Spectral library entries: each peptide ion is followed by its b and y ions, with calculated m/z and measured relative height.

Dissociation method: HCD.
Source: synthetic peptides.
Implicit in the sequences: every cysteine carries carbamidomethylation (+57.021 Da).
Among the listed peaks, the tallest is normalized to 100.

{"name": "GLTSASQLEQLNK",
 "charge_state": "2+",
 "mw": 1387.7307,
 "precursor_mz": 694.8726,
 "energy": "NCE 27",
 "mz_array": [147.113, 171.113, 261.156, 272.160, 359.193, 374.240, 430.230, 480.261, 502.298, 515.780, 517.262, 559.296, 609.820, 631.341, 645.320, 666.362, 744.425, 758.404, 872.484, 887.447, 959.516, 1015.505, 1030.553, 1117.585, 1128.589, 1218.632, 1242.632],
 "intensity_array": [13, 24, 28, 20, 2, 16, 8, 2, 19, 4, 2, 2, 21, 31, 2, 4, 35, 6, 25, 4, 100, 5, 43, 48, 6, 27, 4],
 "annotation": ["y1", "b2", "y2", "b3", "b4", "y3", "b5", "y8^2", "y4", "y9^2", "b6", "y10^2", "y11^2", "y5", "b7", "y12^2", "y6", "b8", "y7", "b9", "y8", "b10", "y9", "y10", "b11", "y11", "b12"]}

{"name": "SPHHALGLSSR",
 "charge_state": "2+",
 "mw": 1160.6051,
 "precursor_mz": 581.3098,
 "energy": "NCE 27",
 "mz_array": [322.151, 420.738, 459.210, 489.267, 519.289, 530.247, 537.794, 632.373, 703.410, 840.469, 977.528],
 "intensity_array": [5, 10, 2, 100, 3, 1, 3, 4, 13, 13, 3],
 "annotation": ["b3", "y8^2", "b4", "y9^2", "y5", "b5", "y10^2", "y6", "y7", "y8", "y9"]}

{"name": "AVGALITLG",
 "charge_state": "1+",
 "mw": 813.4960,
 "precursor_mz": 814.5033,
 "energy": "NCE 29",
 "mz_array": [171.113, 189.123, 228.134, 290.171, 299.171, 403.255, 412.255, 516.339, 525.340, 626.387, 644.398, 739.471],
 "intensity_array": [1, 3, 5, 5, 24, 10, 100, 5, 81, 62, 3, 33],
 "annotation": ["b2", "y2", "b3", "y3", "b4", "y4", "b5", "y5", "b6", "b7", "y7", "b8"]}

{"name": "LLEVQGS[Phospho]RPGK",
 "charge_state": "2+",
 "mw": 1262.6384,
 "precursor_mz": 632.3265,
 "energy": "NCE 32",
 "mz_array": [147.113, 227.175, 301.187, 356.218, 454.721, 455.286, 457.288, 519.242, 583.345, 624.286, 681.308, 809.367, 908.435, 963.466, 1037.478],
 "intensity_array": [9, 49, 9, 38, 4, 6, 5, 4, 100, 3, 3, 5, 12, 3, 9],
 "annotation": ["y1", "b2", "y3", "b3", "y8^2", "b4", "y4", "y9^2", "b5", "y5", "y6", "y7", "y8", "b8", "y9"]}

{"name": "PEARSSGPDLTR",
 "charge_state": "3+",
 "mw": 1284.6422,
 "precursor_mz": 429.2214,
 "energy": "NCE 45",
 "mz_array": [175.119, 227.103, 227.624, 276.167, 298.140, 301.169, 314.656, 343.167, 389.251, 449.207, 454.241, 504.278, 530.281, 601.330, 658.352, 685.326, 745.384, 832.416, 897.406],
 "intensity_array": [100, 11, 2, 19, 5, 5, 2, 3, 69, 2, 2, 27, 6, 10, 16, 7, 12, 19, 2],
 "annotation": ["y1", "b2", "b4^2", "y2", "b3", "y5^2", "b6^2", "b7^2", "y3", "b9^2", "b4", "y4", "y10^2", "y5", "y6", "b7", "y7", "y8", "b9"]}

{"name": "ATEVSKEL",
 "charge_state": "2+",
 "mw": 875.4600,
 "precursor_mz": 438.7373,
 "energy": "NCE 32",
 "mz_array": [132.102, 173.092, 261.145, 288.174, 302.135, 389.239, 401.203, 403.219, 476.271, 575.340, 616.330, 704.383, 745.373, 805.430],
 "intensity_array": [41, 69, 6, 2, 15, 51, 3, 3, 100, 76, 6, 50, 20, 6],
 "annotation": ["y1", "b2", "y2", "y5^2", "b3", "y3", "b4", "y7^2", "y4", "y5", "b6", "y6", "b7", "y7"]}

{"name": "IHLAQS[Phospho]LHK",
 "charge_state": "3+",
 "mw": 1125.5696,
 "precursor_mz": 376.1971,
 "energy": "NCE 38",
 "mz_array": [142.589, 147.113, 251.150, 284.172, 364.234, 397.256, 435.271],
 "intensity_array": [1, 12, 100, 27, 23, 7, 3],
 "annotation": ["y2^2", "y1", "b2", "y2", "b3", "y3", "b4"]}

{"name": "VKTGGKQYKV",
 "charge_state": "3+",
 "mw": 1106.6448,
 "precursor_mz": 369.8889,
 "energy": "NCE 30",
 "mz_array": [118.086, 228.171, 246.181, 329.218, 333.203, 361.713, 390.224, 409.245, 431.743, 440.748, 443.261, 495.790, 504.795, 537.303, 571.356, 665.398, 722.420, 779.441, 862.478, 880.489],
 "intensity_array": [30, 31, 43, 5, 2, 7, 31, 22, 19, 100, 3, 21, 80, 13, 6, 3, 14, 36, 8, 32],
 "annotation": ["y1", "b2", "y2", "b3", "y5^2", "y6^2", "y7^2", "y3", "b8^2", "y8^2", "b5", "b9^2", "y9^2", "y4", "b6", "y5", "y6", "y7", "b8", "y8"]}

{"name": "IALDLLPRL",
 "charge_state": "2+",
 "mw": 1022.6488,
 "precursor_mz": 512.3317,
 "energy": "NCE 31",
 "mz_array": [185.128, 288.203, 298.213, 385.256, 413.239, 420.271, 446.784, 498.340, 526.324, 611.424, 639.408, 726.451, 839.535, 892.561, 910.572],
 "intensity_array": [89, 2, 7, 60, 23, 5, 1, 48, 8, 65, 1, 98, 100, 1, 51],
 "annotation": ["b2", "y2", "b3", "y3", "b4", "y7^2", "b8^2", "y4", "b5", "y5", "b6", "y6", "y7", "b8", "y8"]}

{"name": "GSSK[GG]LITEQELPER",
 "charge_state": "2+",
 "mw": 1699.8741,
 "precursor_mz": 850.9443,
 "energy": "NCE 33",
 "mz_array": [175.119, 304.162, 401.214, 474.231, 514.298, 587.315, 643.341, 700.399, 735.402, 771.400, 801.446, 900.442, 930.489, 1001.490, 1114.574, 1187.590, 1227.658, 1300.674, 1469.796],
 "intensity_array": [9, 1, 43, 7, 19, 17, 11, 10, 2, 21, 2, 23, 1, 100, 85, 1, 52, 2, 1],
 "annotation": ["y1", "y2", "y3", "b4", "y4", "b5", "y5", "b6", "y11^2", "y6", "b7", "y7", "b8", "y8", "y9", "b10", "y10", "b11", "y11"]}

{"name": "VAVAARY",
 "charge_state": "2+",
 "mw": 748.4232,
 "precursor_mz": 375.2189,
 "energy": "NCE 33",
 "mz_array": [171.113, 182.081, 270.181, 338.182, 409.219, 480.257, 579.325, 650.362],
 "intensity_array": [58, 2, 2, 3, 20, 86, 100, 74],
 "annotation": ["b2", "y1", "b3", "y2", "y3", "y4", "y5", "y6"]}

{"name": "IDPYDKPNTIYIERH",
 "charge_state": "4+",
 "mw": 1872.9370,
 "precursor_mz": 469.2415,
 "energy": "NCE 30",
 "mz_array": [156.077, 229.118, 277.656, 312.178, 359.188, 381.537, 415.730, 441.220, 462.577, 516.932, 549.283, 554.305, 571.801, 587.625, 635.849, 693.362, 717.368, 774.894, 830.452, 1044.500, 1045.542, 1142.595],
 "intensity_array": [13, 41, 7, 10, 18, 2, 4, 34, 2, 9, 43, 40, 16, 3, 8, 18, 100, 26, 8, 2, 2, 10],
 "annotation": ["y1", "b2", "y4^2", "y2", "y5^2", "y9^3", "y6^2", "y3", "y11^3", "y12^3", "y13^3", "y4", "y9^2", "y14^3", "y10^2", "y11^2", "y5", "y12^2", "y6", "b9", "y8", "y9"]}